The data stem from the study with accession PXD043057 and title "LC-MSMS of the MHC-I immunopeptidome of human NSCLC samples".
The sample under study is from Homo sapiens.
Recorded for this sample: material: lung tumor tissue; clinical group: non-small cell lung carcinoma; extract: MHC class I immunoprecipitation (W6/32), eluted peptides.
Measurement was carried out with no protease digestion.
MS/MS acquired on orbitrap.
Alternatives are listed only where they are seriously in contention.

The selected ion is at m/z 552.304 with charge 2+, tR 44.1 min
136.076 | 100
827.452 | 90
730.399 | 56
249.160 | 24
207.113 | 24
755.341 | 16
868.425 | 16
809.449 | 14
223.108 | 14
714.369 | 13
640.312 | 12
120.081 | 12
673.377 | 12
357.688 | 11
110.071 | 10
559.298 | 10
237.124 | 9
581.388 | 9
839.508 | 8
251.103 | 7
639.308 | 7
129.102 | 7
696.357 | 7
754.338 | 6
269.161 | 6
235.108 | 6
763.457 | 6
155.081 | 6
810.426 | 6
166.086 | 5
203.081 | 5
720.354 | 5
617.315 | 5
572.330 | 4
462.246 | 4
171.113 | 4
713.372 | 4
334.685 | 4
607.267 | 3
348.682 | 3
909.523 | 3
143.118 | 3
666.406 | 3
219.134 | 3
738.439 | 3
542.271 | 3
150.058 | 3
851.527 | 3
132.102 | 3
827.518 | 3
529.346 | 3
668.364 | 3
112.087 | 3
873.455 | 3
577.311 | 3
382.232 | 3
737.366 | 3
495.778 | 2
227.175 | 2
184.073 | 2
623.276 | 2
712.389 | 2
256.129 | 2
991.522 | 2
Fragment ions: {"132.10": "y1 +L", "269.16": "y2 +H", "572.33": "y4 +FR", "673.38": "y5 +T", "730.40": "y6 +G", "827.45": "y7 +P", "712.39": "y6-H2O", "713.37": "y6-NH3", "809.45": "y7-H2O", "810.43": "y7-NH3", "249.16": "a2", "155.08": "internal PG", "256.13": "internal PGT", "462.25": "internal GTFR", "559.30": "internal PGTFR", "696.36": "internal PGTFRH", "110.07": "imm. H", "112.09": "imm. R-NH3", "120.08": "imm. F", "136.08": "imm. Y"}
Assignment: IYPGTFRHL, 0.99
Modified residues: none; Formula: C53H78N14O12; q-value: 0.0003; Source protein: Reticulon-4 receptor-like 2 (RTN4RL2, Q86UN3); Taxon: Homo sapiens